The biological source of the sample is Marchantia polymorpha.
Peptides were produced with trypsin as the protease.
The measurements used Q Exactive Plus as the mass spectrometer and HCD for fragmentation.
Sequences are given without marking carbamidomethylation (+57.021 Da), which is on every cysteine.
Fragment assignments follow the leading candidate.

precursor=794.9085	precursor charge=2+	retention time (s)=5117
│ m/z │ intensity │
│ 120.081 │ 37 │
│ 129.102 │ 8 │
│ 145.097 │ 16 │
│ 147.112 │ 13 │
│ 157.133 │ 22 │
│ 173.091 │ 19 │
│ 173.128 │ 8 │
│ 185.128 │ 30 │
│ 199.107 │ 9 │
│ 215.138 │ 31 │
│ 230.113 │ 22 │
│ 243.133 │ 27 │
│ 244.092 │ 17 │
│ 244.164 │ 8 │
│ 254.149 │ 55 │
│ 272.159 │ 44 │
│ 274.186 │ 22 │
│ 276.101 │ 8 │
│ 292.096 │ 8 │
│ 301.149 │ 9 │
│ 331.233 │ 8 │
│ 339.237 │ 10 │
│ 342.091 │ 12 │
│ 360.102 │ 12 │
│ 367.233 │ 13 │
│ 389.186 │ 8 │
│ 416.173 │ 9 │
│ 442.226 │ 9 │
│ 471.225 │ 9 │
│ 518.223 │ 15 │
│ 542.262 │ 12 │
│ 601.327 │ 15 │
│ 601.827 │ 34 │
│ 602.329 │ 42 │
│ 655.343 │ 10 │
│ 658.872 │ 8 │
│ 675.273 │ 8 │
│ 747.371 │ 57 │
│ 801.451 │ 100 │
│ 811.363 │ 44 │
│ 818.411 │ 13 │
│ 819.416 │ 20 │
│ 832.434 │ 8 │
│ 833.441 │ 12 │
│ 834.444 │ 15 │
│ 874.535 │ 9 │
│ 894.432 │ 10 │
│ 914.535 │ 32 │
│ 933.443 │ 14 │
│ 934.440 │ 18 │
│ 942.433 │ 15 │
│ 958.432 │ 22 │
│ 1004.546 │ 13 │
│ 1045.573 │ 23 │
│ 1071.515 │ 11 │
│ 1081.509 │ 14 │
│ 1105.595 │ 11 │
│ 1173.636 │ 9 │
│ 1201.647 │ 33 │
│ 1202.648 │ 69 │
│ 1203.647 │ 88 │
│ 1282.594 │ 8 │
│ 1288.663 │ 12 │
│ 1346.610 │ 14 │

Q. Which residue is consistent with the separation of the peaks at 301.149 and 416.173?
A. The gap is 115.024, which matches aspartate (D), residue mass 115.027.

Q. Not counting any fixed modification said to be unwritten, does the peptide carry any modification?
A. No.

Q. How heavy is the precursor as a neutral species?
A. M = (m/z − 1.00728) × 2 = 1587.802 Da.

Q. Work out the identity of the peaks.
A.
* 129.102 = y1-H2O
* 145.097 = a2
* 147.112 = y1
* 173.091 = b2
* 230.113 = b3
* 244.092 = int GAD
* 301.149 = b4
* 331.233 = y3
* 416.173 = b5
* 471.225 = int IPME
* 542.262 = int PMELA
* 655.343 = int PMELAL
* 675.273 = b7
* 801.451 = y7
* 914.535 = y8
* 1045.573 = y9
* 1173.636 = y10
* 1288.663 = y11

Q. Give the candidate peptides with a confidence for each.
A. TAGADQMIPMELALK
Chance of being right: 99%
Probably co-isolated: LESGMLFPAFSDM[Oxidation]K, charge 2, m/z 794.87; its peaks: b2 243.133, b5 518.223, y7 811.363, y8 958.432, y9 1071.515, y12 1346.610